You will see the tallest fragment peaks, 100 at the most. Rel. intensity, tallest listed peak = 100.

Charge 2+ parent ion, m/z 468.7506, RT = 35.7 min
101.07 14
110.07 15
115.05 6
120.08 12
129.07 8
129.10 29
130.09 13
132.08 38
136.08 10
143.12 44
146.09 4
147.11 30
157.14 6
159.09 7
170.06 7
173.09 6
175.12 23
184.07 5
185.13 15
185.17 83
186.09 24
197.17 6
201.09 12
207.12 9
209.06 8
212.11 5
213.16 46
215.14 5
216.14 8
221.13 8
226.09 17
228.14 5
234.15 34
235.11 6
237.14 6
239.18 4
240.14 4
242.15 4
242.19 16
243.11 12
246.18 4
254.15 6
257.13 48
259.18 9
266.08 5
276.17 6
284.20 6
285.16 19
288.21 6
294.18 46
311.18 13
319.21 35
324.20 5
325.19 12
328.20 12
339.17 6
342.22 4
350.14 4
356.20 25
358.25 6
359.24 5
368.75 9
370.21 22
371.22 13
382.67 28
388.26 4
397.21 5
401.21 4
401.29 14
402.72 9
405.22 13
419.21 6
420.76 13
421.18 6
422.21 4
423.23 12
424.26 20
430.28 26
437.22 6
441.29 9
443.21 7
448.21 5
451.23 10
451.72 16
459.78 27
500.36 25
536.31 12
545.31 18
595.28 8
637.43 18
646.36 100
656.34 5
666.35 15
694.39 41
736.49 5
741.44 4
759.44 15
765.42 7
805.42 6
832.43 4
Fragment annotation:
- 147.11: y1 +K
- 294.18: y2 +F
- 423.23: y3 +E
- 536.31: y4 +L
- 694.39: y6 +GT
- 243.11: b2 +NQ
- 129.10: y1-H2O
- 130.09: y1-NH3
- 276.17: y2-H2O
- 405.22: y3-H2O
- 805.42: y7-NH3
- 402.72: y7-H2O 2+
- 226.09: b2-NH3
- 101.07: imm(Q)
- 120.08: imm(F)
Best match: NQGTLEFK
Probability: 0.99
Calculated monoisotopic mass: 935.4712 Da
Precursor error: +16.4 ppm
Matched intensity: 19%
Bond coverage: 5 of 7
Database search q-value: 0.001
Precursor neutral mass: 935.487 Da
Residues the ladder does not order: N1-Q2, G3-T4

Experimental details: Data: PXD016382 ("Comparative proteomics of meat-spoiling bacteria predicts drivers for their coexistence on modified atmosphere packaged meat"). Conditions of this sample: material: bacterial cells; medium: meat simulation medium; time: exponential growth phase. Proteins were digested with trypsin. Note that the data were acquired on Q Exactive HF-X with HCD fragmentation.